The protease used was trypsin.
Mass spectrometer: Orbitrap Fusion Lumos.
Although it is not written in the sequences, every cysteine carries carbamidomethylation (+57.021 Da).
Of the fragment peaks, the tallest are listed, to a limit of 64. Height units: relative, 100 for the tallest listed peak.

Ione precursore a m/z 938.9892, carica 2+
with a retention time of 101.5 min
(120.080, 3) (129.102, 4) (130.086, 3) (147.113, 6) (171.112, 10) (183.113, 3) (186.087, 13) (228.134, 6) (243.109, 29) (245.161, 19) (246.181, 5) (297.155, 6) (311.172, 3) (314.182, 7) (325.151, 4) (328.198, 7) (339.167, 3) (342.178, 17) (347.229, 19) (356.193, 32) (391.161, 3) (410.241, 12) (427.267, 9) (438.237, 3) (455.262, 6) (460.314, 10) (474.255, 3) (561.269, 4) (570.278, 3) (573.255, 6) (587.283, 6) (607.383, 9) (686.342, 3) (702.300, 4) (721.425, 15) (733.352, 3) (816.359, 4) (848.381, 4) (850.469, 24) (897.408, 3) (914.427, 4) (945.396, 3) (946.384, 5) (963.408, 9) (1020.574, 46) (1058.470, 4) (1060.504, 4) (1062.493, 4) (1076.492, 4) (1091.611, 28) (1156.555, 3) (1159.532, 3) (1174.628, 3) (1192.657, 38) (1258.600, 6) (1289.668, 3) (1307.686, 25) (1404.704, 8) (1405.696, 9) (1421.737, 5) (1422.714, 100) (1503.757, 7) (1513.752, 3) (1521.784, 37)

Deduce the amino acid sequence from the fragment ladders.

Precursor record: m/z 938.9892 | charge 2+ | neutral mass 1875.964 Da.

From a start of water plus a proton (19.018), the y ions read from the C-terminal end:
y1 147.113: +128.095 = K
y2 246.181: +99.068 = V
y3 347.229: +101.048 = T
y4 460.314: +113.085 = L/I
y5 607.383: +147.069 = F
y6 721.425: +114.042 = N
y7 850.469: +129.044 = E
y9 1020.574: +170.105 = a mass that would fit A + V, or G + L/I
y10 1091.611: +71.037 = A
y11 1192.657: +101.046 = T
y12 1307.686: +115.029 = D
y13 1422.714: +115.028 = maybe D
y14 1521.784: +99.070 = V
Last y ion to MH+: 355.19 = residues not identified by this step

b fragments, read from the N-terminus, starting with one proton (1.007):
b2 171.112: +170.105 = a mass that would fit A + V, or G + L/I
b3 228.134: +57.022 = G
b4 356.193: +128.059 = Q
b5 455.262: +99.069 = V
b? 914.427: +459.165 = residues not identified by this step
b? 1156.555: +242.128 = a mass that would fit E + L/I, or K + N

From b 914.427, y 1020.574 and the neutral mass: 57.02 = G
From b 914.427, y 850.469 and the neutral mass: 113.08 = L/I

Combined: {170.105}GQV{115.028}DTAGLENFLTVK. These steps give only the mass of each gap. L is written for L/I.

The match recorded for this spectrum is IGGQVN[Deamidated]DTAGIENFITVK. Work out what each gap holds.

IG accounts for the 170.105 gap (calc. 170.106).
N[Deamidated] accounts for the 115.028 gap (calc. 115.027).
Whole peptide: calculated 1875.958 Da, measured 1875.964.

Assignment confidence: confident, 99%
Explained peaks:
mz,ion
120.08,imm. F
129.10,y1-18
130.09,y1-17
147.11,y1
171.11,b2
186.09,int. GQ
228.13,b3
243.11,int. GGQ
246.18,y2
328.20,a4
339.17,b4-17
342.18,int. GGQV
347.23,y3
356.19,b4
391.16,int. ENF
427.27,a5
438.24,b5-17
455.26,b5
460.31,y4
607.38,y5
721.43,y6
850.47,y7
914.43,b10
1020.57,y9
1091.61,y10
1156.56,b12
1192.66,y11
1289.67,y12-18
1307.69,y12
1404.70,y13-18
1405.70,y13-17
1422.71,y13
1521.78,y14